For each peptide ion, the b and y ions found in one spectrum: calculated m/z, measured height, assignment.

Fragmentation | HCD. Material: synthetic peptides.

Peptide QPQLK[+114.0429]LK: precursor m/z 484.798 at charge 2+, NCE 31
	147.1128,619 [y(1)]
	226.1186,60 [b(2)]
	260.1969,759 [y(2)]
	420.7687,230 [y(6)^2]
	467.2613,190 [b(4)]
	502.3347,999 [y(3)]
	615.4188,649 [y(4)]
	743.4774,509 [y(5)]
	822.4832,80 [b(6)]
	840.5302,60 [y(6)]

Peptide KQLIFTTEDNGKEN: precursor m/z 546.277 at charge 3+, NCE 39
	133.0608,440 [y(1)]
	257.1608,200 [b(2)]
	262.1034,80 [y(2)]
	370.2449,500 [b(3)]
	390.1983,260 [y(3)]
	447.2198,500 [y(4)]
	483.3289,999 [b(4)]
	561.2627,300 [y(5)]
	630.3973,480 [b(5)]
	676.2897,380 [y(6)]
	731.4450,140 [b(6)]
	805.3323,160 [y(7)]
	832.4927,40 [b(7)]
	906.3799,60 [y(8)]

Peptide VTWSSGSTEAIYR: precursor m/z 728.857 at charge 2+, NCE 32
	175.1190,100 [y(1)]
	201.1234,150 [b(2)]
	338.1823,140 [y(2)]
	451.2664,50 [y(3)]
	474.2347,40 [b(4)]
	522.3035,140 [y(4)]
	628.7990,30 [y(11)^2]
	651.3461,90 [y(5)]
	752.3937,130 [y(6)]
	839.4258,140 [y(7)]
	896.4472,490 [y(8)]
	983.4792,639 [y(9)]
	1070.5112,999 [y(10)]
	1256.5906,310 [y(11)]
	1357.6383,50 [y(12)]

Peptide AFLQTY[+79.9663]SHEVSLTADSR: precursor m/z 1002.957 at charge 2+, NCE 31
	175.1190,130 [y(1)]
	219.1128,350 [b(2)]
	262.1510,999 [y(2)]
	332.1969,170 [b(3)]
	377.1779,100 [y(3)]
	448.2150,170 [y(4)]
	460.2554,40 [b(4)]
	549.2627,280 [y(5)]
	662.3468,140 [y(6)]
	722.8088,60 [y(12)^2]
	749.3788,509 [y(7)]
	773.3327,290 [y(13)^2]
	837.3620,40 [y(14)^2]
	848.4472,370 [y(8)]
	893.9040,230 [y(15)^2]
	967.4382,60 [y(16)^2]
	977.4898,340 [y(9)]
	1028.4237,50 [b(8)]
	1114.5487,240 [y(10)]
	1157.4663,180 [b(9)]
	1201.5808,390 [y(11)]
	1256.5348,120 [b(10)]
	1444.6105,100 [y(12)]
	1545.6581,140 [y(13)]

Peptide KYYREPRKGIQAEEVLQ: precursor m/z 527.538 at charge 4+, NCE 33
	147.0764,999 [y(1)]
	260.1605,140 [y(2)]
	497.6124,20 [b(12)^3]
	540.6266,110 [b(13)^3]
	583.6408,340 [b(14)^3]
	611.3300,70 [b(4)]
	616.6636,130 [b(15)^3]
	646.3671,10 [b(10)^2]
	654.3583,10 [b(16)^3]
	710.3964,40 [b(11)^2]
	740.3726,50 [b(5)]
	745.9150,30 [b(12)^2]
	810.4363,100 [b(13)^2]
	874.9576,599 [b(14)^2]
	924.4918,230 [b(15)^2]

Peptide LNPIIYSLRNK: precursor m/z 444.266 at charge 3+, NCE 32
	147.1128,50 [y(1)]
	228.1343,360 [b(2)]
	261.1557,30 [y(2)]
	309.1901,30 [y(5)^2]
	325.1870,70 [b(3)]
	390.7218,150 [y(6)^2]
	417.2568,50 [y(3)]
	438.2711,30 [b(4)]
	447.2638,250 [y(7)^2]
	503.8058,130 [y(8)^2]
	530.3409,90 [y(4)]
	552.3322,410 [y(9)^2]
	609.3537,30 [y(10)^2]
	617.3729,440 [y(5)]
	780.4363,899 [y(6)]
	893.5203,999 [y(7)]
	1006.6044,170 [y(8)]

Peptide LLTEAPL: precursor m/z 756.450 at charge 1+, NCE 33
	227.1754,210 [b(2)]
	229.1547,999 [y(2)]
	300.1918,180 [y(3)]
	328.2231,110 [b(3)]
	457.2657,70 [b(4)]
	528.3028,110 [b(5)]